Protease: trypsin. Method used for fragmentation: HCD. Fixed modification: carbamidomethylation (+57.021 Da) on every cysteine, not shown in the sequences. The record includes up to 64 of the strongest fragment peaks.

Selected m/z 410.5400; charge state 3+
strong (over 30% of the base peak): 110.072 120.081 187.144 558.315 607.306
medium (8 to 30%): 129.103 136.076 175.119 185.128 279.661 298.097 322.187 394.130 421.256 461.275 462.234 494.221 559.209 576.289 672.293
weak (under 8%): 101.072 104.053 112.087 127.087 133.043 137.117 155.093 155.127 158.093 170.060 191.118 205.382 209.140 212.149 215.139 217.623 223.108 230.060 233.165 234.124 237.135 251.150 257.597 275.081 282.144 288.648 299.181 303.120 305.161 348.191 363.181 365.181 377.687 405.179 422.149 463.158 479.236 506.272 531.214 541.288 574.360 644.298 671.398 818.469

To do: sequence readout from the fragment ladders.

Precursor neutral mass is 1228.598 Da (m/z 410.5400, charge state 3+).

y ions, from the C-terminus, starting at water plus a proton (19.018):
y1 175.119: +156.101 = R
y2 322.187: +147.068 = F
y3 421.256: +99.069 = V
y4 558.315: +137.059 = H
y5 671.398: +113.083 = L/I
y6 818.469: +147.071 = F
MH+ minus the last y ion: 411.14 = a stretch of undetermined residues

Here is the b series, read from the N-terminus and starting from a proton (1.007):
b2 298.097: +297.090 = a gap that fits C(+57.02) + H (order open)
b4 559.209: +261.112 = a gap that fits F + N (order open)
b5 672.293: +113.084 = L/I

Between the cleavages of b 298.097 and y 818.469, by the precursor mass: 114.05 = N

So far the sequence reads <gap 297.090>NFLHVFR, with masses in place of the unread parts. Any L could be I.

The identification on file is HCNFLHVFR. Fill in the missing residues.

297.090: HC(+57.02), 297.090 by calculation
The whole peptide comes to 1228.592 Da, against 1228.598 measured.

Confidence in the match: firm, 99%
Assigned peaks: 175.119 = y(1); 322.187 = y(2); 421.256 = y(3); 558.315 = y(4); 279.661 = y(4)(2+); 671.398 = y(5); 818.469 = y(6); 298.097 = b(2); 559.209 = b(4); 672.293 = b(5); 405.179 = b(6)(2+); 158.093 = y(1)-NH3; 305.161 = y(2)-NH3; 541.288 = y(4)-NH3; 394.130 = b(3)-H2O; 531.214 = a(4); 644.298 = a(5); 209.140 = int(HV-CO); 237.135 = int(HV); 251.150 = int(LH); 275.081 = int(CN); 422.149 = int(CNF); 110.072 = imm(H); 112.087 = imm(R-NH3); 120.081 = imm(F); 133.043 = imm(C(cam))